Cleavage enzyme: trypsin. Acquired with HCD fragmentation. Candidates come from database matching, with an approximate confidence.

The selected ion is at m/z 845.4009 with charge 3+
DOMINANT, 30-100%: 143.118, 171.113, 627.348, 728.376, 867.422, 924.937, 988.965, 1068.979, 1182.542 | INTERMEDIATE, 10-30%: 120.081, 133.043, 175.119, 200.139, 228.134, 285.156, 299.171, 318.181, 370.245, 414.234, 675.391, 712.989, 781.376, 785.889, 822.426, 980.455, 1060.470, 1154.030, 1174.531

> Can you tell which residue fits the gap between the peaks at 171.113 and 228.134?
With a residue mass of 57.021, glycine (G) matches the gap of 57.021.

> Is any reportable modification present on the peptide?
Yes, record carbamidomethylation on C6.

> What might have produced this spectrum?
AVGGIC(+57.02)QDYDSDKRFPAFGFGAR, probability 0.99

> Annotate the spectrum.
175.119: y1
822.426: y8
627.348: y11(2+)
728.376: y13(2+)
785.889: y14(2+)
867.422: y15(2+)
924.937: y16(2+)
988.965: y17(2+)
1068.979: y18(2+)
1154.030: y20(2+)
1182.542: y21(2+)
171.113: b2
228.134: b3
285.156: b4
980.455: y17-NH3(2+)
1060.470: y18-NH3(2+)
143.118: a2
200.139: a3
120.081: immonium F
133.043: immonium C(cam)

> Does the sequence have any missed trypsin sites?
Missed cleavage count: 2; located after K13 and R14.

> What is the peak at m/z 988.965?
It is y17(2+) at m/z 988.965: the last 17 residues (QDYDSDKRFPAFGFGAR), charge 2+.